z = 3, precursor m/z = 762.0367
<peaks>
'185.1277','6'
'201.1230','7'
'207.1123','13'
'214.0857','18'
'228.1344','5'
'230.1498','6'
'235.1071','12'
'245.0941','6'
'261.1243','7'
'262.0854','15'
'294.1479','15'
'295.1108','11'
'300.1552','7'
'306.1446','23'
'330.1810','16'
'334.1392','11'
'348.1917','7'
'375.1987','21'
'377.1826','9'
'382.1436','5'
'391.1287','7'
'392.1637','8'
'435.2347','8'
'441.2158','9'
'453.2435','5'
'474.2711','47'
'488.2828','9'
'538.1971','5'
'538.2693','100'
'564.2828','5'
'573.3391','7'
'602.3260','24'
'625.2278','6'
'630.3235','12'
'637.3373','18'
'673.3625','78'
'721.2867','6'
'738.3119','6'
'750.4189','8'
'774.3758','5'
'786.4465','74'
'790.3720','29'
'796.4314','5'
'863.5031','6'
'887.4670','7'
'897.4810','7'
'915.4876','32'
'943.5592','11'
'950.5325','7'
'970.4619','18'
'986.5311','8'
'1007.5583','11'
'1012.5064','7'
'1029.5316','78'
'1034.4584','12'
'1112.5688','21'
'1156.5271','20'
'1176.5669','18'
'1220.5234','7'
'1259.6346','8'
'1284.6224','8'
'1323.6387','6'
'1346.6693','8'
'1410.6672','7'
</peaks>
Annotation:
435.2347  y3 +PYR
564.2828  y4 +E
790.3720  y6 +PE
1034.4584  y8 +PM[+15.9949]
1220.5234  y10 +GE
306.1446  b3 +AAY
377.1826  b4 +A
970.4619  y8-CH4SO
1156.5271  y10-CH4SO
1284.6224  y11-CH4SO
Top candidate: AAYAIDAFLKGEPM[+15.9949]PEEPYR - 0.90
Formula: C104H154N24O32S
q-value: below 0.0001
Neutral mass: 2283.088 Da
Residues whose order the peaks leave open: A1-Y3, I5-K10, G11-E12, P13-M14, P15-E16, P18-R20
Likely interfering peptide: ISFM[+15.9949]NEIANIAER/2 at m/z 762.38, with b2 201.1230, b3 348.1917, y3 375.1987, y4 488.2828, y5 602.3260, y6 673.3625, b6 738.3119, y7 786.4465, y8 915.4876, y9 1029.5316, y10 1176.5669, y11 1323.6387, y12 1410.6672

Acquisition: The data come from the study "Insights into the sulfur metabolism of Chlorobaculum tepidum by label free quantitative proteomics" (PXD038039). The biological source of the sample is Chlorobaculum tepidum TLS. Recorded for this sample: material: whole cell lysate; time: 20 hours post incubation. Proteins were cut into peptides with trypsin. MS2 fragmentation method: HCD.